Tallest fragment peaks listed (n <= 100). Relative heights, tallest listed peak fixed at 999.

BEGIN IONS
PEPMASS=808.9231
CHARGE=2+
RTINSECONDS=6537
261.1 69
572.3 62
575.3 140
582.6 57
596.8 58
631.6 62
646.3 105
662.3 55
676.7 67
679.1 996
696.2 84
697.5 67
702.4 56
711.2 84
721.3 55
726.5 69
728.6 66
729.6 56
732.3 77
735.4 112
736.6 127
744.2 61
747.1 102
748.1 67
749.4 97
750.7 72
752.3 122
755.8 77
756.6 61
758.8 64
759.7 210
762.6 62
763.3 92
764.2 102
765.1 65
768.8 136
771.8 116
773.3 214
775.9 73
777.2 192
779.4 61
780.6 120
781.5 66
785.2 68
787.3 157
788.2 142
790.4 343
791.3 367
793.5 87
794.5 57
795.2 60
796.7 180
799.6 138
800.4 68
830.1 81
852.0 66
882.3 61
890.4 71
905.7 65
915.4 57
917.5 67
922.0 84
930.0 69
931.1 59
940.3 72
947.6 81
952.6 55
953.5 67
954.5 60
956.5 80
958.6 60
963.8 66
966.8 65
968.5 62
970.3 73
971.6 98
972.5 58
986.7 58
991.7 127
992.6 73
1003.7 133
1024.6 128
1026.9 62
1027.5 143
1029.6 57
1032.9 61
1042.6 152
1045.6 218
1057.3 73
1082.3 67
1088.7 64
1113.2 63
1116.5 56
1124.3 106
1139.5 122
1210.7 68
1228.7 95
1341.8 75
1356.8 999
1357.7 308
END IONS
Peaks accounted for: y4 = 575.3, y5 = 646.3, y6 = 759.7, y8 = 958.6, y9 = 1045.6, y12 = 1356.8, y12++ = 679.1, y13++ = 735.4, b2 = 261.1, b5 = 572.3, b7 = 787.3, b9 = 971.6, b10 = 1042.6, b11 = 1228.7, b12 = 1341.8, y9-H2O = 1027.5, b9-H2O = 953.5, b10-H2O = 1024.6, b11-H2O = 1210.7, b9 M+1 = 972.5, y12 M+1 = 1357.7
Putative peptide: M(+15.99)IPDVSQALAWLEK
Estimated probability: 0.99
Also possible: nothing close
Formula: C73H117N17O22S | Theoretical neutral mass: 1615.8280 Da | Error: +2.3 ppm | Explained intensity: 38% | Bonds covered: 10 of 13 | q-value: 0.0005 | From protein: Glutamate--cysteine ligase (gshA, Q8X900) | Taxon: Escherichia coli | Neutral mass: 1615.832 Da

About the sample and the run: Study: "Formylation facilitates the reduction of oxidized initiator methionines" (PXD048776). Sample organism: Escherichia coli. Sample conditions: method: C18 nanoLC, Orbitrap Fusion Lumos, positive mode, DDA CID. The digestion used trypsin. Fragmented by CID. Fragment m/z values are accurate only to about 0.5.